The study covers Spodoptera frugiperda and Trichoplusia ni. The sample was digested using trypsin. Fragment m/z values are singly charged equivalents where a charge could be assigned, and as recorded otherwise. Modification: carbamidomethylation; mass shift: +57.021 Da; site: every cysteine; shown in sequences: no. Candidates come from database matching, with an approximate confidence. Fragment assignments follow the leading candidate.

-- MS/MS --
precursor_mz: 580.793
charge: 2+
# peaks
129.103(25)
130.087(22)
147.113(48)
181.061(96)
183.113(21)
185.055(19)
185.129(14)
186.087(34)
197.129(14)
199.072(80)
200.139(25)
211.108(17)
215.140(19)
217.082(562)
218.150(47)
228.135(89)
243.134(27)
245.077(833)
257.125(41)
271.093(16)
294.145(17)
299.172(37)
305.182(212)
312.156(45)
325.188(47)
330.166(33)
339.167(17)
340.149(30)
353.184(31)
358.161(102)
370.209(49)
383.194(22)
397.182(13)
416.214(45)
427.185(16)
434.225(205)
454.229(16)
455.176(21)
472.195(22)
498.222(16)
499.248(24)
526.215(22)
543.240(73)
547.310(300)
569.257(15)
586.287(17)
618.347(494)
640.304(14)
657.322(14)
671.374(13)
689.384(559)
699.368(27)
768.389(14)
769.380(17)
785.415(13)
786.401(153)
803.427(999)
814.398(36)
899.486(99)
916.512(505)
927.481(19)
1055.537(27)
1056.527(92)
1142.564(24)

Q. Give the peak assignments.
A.
147.113: y1
218.150: y2
305.182: y3
434.225: y4
547.310: y5
618.347: y6
689.384: y7
803.427: y8
916.512: y9
245.077: b2
358.161: b3
543.240: b5
129.103: y1-18
130.087: y1-17
200.139: y2-18
416.214: y4-18
671.374: y7-18
785.415: y8-18
786.401: y8-17
899.486: y9-17
340.149: b3-18
455.176: b4-17
526.215: b5-17
217.082: a2
330.166: a3
185.129: int(AL)
186.087: int(NA)
215.140: int(EL-28)
228.135: int(LN)
243.134: int(EL)
257.125: int(NAA)
299.172: int(LNA)
370.209: int(LNAA)

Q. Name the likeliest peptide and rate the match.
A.
1) DELNAALESAK, 99%